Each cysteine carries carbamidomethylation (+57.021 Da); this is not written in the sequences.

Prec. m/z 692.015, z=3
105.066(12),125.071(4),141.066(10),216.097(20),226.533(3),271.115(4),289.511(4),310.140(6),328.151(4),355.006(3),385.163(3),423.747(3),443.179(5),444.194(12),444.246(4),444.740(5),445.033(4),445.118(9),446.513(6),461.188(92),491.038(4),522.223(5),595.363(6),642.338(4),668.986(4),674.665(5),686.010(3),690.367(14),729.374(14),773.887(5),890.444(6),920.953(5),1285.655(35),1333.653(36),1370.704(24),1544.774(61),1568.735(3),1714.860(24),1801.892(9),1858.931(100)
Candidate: SQGSGLSSGGAGEGQGPKKQTR
Reliability: 90%
Formula: C82H140N30O33 | Calculated monoisotopic mass: 2073.0199 Da | Intensity explained: 45% | Backbone bonds with an ion: 6 of 21 | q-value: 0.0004 | Order not shown by the fragments: S1-Q2, G5-L6, G9-R22
What each peak is: b2 = 216.097, p-H2O^3 = 686.010, y15^2 = 729.374, y20-H2O^2 = 920.953, y14 = 1370.704, y16 = 1544.774, y18 = 1714.860, y19 = 1801.892, y20 = 1858.931

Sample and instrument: Species in the dataset: Homo sapiens and Mus musculus. Sample conditions: method: HCD, Orbitrap MS/MS peak list (MaxQuant). Proteolytic enzyme: trypsin. Fragment peaks have been charge-reduced to 1+ wherever their charge could be determined.